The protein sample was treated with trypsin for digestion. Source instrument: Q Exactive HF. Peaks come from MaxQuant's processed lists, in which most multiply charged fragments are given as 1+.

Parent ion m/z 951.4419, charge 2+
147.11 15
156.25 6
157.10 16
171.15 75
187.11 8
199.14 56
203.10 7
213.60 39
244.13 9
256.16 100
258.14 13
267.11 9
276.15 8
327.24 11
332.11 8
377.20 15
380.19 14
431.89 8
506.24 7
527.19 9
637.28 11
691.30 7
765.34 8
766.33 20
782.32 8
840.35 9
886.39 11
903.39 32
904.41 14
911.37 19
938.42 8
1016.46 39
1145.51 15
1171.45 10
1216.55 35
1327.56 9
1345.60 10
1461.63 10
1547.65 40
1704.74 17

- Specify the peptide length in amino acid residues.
  The peptide has 17 residues.

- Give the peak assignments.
    147.11 y(1) +K
  276.15 y(2) +E
  377.20 y(3) +T
  506.24 y(4) +E
  637.28 y(5) +M
  766.33 y(6) +E
  903.39 y(7) +H
  1016.46 y(8) +L
  1145.51 y(9) +E
  1216.55 y(10) +A
  1345.60 y(11) +E
  1547.65 y(13) +SD
  199.14 b(2) +VV
  256.16 b(3) +G
  258.14 y(2)-H2O
  1327.56 y(11)-H2O
  171.15 a(2)
  157.10 internal VG
  187.11 internal VS
  267.11 internal HE
  332.11 internal SDE
  380.19 internal ELH
  527.19 internal HEME

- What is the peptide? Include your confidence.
  VVGVSDEAELHEMETEK
Conf.: 0.99

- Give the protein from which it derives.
  Histone-lysine N-methyltransferase 2D (KMT2D, O14686), residues 1061 to 1077.